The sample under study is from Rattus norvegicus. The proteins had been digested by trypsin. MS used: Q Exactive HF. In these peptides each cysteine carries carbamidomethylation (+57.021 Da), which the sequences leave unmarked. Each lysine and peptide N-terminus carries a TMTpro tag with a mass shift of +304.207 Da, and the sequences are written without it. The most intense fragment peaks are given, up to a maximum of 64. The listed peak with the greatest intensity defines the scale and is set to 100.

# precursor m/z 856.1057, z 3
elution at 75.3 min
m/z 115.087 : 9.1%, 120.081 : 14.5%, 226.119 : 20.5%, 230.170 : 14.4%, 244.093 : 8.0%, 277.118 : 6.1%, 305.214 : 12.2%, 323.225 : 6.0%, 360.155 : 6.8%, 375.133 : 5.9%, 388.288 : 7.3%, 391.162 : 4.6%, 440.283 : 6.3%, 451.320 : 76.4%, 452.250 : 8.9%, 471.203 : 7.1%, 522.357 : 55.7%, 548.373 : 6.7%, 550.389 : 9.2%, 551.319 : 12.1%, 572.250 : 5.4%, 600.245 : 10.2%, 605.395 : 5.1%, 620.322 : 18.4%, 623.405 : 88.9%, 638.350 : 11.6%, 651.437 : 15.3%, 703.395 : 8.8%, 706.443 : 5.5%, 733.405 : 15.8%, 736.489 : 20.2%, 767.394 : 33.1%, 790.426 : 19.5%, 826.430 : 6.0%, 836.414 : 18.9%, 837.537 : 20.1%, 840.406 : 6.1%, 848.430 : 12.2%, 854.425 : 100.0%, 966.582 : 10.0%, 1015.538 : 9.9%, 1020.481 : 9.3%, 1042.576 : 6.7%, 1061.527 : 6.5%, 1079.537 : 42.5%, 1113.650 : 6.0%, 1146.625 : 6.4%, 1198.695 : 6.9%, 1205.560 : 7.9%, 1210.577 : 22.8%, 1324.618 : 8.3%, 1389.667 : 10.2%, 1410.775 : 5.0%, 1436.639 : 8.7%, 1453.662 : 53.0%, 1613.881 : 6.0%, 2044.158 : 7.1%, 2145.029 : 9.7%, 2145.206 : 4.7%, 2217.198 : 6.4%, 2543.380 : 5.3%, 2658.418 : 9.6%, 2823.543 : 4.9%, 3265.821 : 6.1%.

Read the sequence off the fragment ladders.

Neutral mass 2565.295 Da (precursor m/z 856.1057, 3+).

y ladder, starting at 19.018 for water plus a proton, read from the C-terminus:
y1 451.320: +432.302 = K(+304.21)
y2 522.357: +71.037 = A
y3 623.405: +101.048 = T
y4 736.489: +113.084 = L/I
y5 837.537: +101.048 = T
y6 966.582: +129.045 = E
y7 1113.650: +147.068 = F
From: last y ion; to: whole peptide (MH+); difference: 1452.65 = an open gap

b series, N-terminal residue first, counted from a proton (1.007):
b1 452.250: +451.243 = M(+15.99) with the terminal +304.21
b2 551.319: +99.069 = V
b3 638.350: +87.031 = S
b4 767.394: +129.044 = E
b5 854.425: +87.031 = S
b7 1079.537: +225.112 = possibly P + Q (order not shown)
b8 1210.577: +131.040 = M
b9 1324.618: +114.041 = N
b10 1453.662: +129.044 = E

What the steps support is M(ox)VSES[gap 225.112]MNEFETLTAK; they leave the rest open. L is written for L/I.

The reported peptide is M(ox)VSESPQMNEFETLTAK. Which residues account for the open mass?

225.112: PQ, 225.111 by calculation
Whole peptide: calculated 2565.295 Da, measured 2565.295.

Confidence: secure
Identified fragments:
451.320  y1 +K
522.357  y2 +A
623.405  y3 +T
736.489  y4 +L
837.537  y5 +T
966.582  y6 +E
1113.650  y7 +F
452.250  b1 +M(ox)
551.319  b2 +V
638.350  b3 +S
767.394  b4 +E
854.425  b5 +S
1079.537  b7 +PQ
1210.577  b8 +M
1324.618  b9 +N
1453.662  b10 +E
605.395  y3-H2O
848.430  y12-NH3(2+)
703.395  b4-CH4SO
790.426  b5-CH4SO
836.414  b5-H2O
1015.538  b7-CH4SO
1061.527  b7-H2O
1389.667  b10-CH4SO
1436.639  b10-NH3
826.430  a5
226.119  internal PQ
244.093  internal NE
277.118  internal EF
375.133  internal MNE
391.162  internal NEF
471.203  internal PQMN
600.245  internal PQMNE
120.081  immonium F
305.214  cleaved tag